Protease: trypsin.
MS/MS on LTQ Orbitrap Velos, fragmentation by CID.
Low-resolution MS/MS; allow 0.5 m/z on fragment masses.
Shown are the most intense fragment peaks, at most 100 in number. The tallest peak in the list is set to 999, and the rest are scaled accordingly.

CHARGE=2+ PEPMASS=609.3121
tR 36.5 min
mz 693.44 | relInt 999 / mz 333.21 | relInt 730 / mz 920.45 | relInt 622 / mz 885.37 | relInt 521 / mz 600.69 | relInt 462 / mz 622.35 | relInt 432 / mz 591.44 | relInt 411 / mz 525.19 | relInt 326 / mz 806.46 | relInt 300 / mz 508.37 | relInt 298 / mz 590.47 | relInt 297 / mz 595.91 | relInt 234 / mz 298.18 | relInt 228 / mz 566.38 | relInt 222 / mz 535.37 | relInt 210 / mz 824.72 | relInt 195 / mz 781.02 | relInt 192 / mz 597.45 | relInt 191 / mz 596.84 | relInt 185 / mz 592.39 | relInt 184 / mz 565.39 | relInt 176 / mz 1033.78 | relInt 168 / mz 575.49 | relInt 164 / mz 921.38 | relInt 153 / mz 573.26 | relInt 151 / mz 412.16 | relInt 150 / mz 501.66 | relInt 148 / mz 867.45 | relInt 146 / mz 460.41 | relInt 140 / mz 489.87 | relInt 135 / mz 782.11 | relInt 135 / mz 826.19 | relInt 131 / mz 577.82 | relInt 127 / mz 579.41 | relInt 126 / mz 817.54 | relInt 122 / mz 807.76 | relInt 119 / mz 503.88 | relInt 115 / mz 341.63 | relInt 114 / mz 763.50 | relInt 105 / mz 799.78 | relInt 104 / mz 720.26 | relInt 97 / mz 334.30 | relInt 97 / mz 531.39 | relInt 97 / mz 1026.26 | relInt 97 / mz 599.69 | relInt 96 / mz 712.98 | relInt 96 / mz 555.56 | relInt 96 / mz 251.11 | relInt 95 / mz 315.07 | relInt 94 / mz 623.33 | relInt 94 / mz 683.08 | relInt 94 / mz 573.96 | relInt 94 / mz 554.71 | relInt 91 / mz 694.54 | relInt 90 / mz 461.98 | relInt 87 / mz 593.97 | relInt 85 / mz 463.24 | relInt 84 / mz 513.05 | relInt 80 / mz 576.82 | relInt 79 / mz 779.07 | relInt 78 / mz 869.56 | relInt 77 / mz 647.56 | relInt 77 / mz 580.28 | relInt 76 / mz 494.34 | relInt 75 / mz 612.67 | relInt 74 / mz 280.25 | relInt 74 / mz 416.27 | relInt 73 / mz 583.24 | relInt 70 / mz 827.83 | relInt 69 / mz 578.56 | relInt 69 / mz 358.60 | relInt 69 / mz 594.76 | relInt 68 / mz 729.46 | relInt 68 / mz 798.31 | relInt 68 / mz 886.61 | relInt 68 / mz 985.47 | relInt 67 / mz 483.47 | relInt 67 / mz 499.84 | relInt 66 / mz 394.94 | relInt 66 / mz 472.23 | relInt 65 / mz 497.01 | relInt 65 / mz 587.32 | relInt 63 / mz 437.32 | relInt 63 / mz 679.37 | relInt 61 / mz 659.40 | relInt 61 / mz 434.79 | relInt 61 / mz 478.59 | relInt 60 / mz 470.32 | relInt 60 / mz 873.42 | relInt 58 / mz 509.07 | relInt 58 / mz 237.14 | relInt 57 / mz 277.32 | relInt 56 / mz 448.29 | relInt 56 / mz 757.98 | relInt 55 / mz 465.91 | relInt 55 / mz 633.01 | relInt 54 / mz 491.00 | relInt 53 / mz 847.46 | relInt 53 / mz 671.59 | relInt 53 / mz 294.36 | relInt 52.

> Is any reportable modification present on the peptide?
Negative.

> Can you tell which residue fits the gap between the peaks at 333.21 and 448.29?
The two peaks differ by 115.08; this matches aspartate (D), residue mass 115.03.

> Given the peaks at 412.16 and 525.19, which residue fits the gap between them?
The gap is 113.03, which matches leucine or isoleucine (L/I), residue mass 113.08.

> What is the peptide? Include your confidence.
SPINLASSDWK
Certainty: confident
Also possible: none in contention

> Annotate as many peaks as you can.
- 280.25: b3-H2O
- 298.18: b3
- 333.21: y2
- 412.16: b4
- 448.29: y3
- 508.37: b5-NH3 or y9-H2O 2+
- 525.19: b5
- 535.37: y4
- 579.41: b6-NH3
- 600.69: prec-H2O 2+
- 622.35: y5
- 623.33: y5 iso1
- 693.44: y6
- 694.54: y6 iso1
- 806.46: y7
- 867.45: b9-H2O
- 885.37: b9
- 920.45: y8
- 921.38: y8 iso1